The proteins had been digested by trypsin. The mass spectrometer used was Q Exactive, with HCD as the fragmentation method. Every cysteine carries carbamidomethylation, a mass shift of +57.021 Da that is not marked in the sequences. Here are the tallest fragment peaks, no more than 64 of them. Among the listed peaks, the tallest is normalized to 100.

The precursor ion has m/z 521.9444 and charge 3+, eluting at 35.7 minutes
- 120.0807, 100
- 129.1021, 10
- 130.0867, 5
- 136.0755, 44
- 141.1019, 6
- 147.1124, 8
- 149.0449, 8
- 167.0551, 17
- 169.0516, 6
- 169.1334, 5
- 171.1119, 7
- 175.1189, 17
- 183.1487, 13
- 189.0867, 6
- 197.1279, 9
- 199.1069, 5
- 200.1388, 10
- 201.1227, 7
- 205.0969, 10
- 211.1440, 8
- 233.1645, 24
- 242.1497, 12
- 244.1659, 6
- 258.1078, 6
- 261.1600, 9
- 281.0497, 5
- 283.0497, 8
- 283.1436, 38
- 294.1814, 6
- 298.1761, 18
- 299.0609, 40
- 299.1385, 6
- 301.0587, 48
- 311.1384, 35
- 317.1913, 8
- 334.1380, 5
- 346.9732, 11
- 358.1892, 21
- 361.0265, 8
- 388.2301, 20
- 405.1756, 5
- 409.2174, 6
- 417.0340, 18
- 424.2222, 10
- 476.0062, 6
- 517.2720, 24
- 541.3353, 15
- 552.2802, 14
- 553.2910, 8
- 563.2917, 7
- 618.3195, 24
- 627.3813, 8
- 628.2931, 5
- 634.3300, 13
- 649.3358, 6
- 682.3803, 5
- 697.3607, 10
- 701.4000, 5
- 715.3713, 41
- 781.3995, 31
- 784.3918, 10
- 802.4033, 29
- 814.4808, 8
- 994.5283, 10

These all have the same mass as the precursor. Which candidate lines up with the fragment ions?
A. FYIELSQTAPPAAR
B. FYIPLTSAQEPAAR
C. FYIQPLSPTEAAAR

The answer is C, FYIQPLSPTEAAAR. The counts of b and y ions that match are 4 for A, 4 for B and 12 for C.

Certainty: high
Assigned peaks: 175.1189: y1 +R, 317.1913: y3 +AA, 388.2301: y4 +A, 517.2720: y5 +E, 618.3195: y6 +T, 715.3713: y7 +P, 358.1892: y7²⁺, 802.4033: y8 +S, 311.1384: b2 +FY, 424.2222: b3 +I, 552.2802: b4 +Q, 649.3358: b5 +P, 697.3607: y7-H2O, 784.3918: y8-H2O, 994.5283: y10-H2O, 283.1436: a2, 171.1119: internal PT-CO, 183.1487: internal PL-CO, 199.1069: internal PT, 201.1227: internal LS, 211.1440: internal PL, 242.1497: internal IQ, 298.1761: internal PLS, 120.0807: imm(F), 136.0755: imm(Y)